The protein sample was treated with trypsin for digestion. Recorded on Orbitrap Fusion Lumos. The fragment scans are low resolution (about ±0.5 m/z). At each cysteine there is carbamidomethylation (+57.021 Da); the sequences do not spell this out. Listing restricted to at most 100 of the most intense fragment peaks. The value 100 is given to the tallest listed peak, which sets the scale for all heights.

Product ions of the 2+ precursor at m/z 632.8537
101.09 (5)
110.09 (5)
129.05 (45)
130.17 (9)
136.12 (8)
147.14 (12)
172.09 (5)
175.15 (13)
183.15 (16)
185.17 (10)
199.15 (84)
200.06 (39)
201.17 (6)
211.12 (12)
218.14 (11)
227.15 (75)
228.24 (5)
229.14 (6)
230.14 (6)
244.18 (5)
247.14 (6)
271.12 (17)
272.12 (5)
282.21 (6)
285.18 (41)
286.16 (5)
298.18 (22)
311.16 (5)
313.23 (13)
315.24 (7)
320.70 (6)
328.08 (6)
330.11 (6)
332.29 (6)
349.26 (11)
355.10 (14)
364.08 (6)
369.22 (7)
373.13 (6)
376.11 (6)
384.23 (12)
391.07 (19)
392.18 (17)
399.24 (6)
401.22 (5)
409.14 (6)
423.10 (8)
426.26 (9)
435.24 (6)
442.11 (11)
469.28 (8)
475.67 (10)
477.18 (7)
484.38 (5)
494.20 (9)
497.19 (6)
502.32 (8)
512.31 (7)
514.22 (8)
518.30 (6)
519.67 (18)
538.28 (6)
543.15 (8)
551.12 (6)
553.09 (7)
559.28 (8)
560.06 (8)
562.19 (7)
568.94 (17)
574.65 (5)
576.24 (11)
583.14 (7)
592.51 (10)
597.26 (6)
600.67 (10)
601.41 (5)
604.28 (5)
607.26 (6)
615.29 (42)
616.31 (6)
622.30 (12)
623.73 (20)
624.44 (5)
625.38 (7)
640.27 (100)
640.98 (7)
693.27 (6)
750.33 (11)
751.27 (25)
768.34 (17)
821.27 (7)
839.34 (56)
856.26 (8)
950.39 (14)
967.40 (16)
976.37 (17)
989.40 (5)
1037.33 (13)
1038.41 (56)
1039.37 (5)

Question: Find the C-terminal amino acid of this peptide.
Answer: K = lysine.

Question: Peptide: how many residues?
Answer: Length: 12 residues.

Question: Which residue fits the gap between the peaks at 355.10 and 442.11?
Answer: The spacing of 87.01 matches serine (S), whose residue mass is 87.03.

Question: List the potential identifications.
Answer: LLAQAQPTSHAK
Confidence in the match: secure, 99%

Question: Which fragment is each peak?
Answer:
m/z 640.27: y_6
m/z 199.15: a_2
m/z 227.15: b_2
m/z 839.34: y_8
m/z 1038.41: y_10
m/z 129.05: y_1-18
m/z 751.27: y_7-17
m/z 298.18: b_3
m/z 623.73: p-18^2
m/z 519.67: y_10^2
m/z 768.34: y_7
m/z 967.40: y_9
m/z 355.10: y_3
m/z 950.39: y_9-17
m/z 147.14: y_1
m/z 622.30: y_6-18
m/z 750.33: y_7-18
m/z 576.24: y_11^2
m/z 218.14: y_2
m/z 442.11: y_4
m/z 426.26: b_4
m/z 543.15: y_5
m/z 469.28: a_5
m/z 821.27: y_8-18
m/z 625.38: b_6
m/z 409.14: b_4-17
m/z 497.19: b_5
m/z 607.26: b_6-18
m/z 597.26: a_6
m/z 1039.37: y_10 isotope
m/z 110.09: imm. H

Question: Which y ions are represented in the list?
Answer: y1, y2, y3, y4, y5, y6, y7, y8, y9, y10 and y11.

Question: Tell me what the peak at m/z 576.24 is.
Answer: m/z 576.24 is y_11^2: the last 11 residues (LAQAQPTSHAK), charge 2+.

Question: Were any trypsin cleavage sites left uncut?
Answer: Missed sites: 0.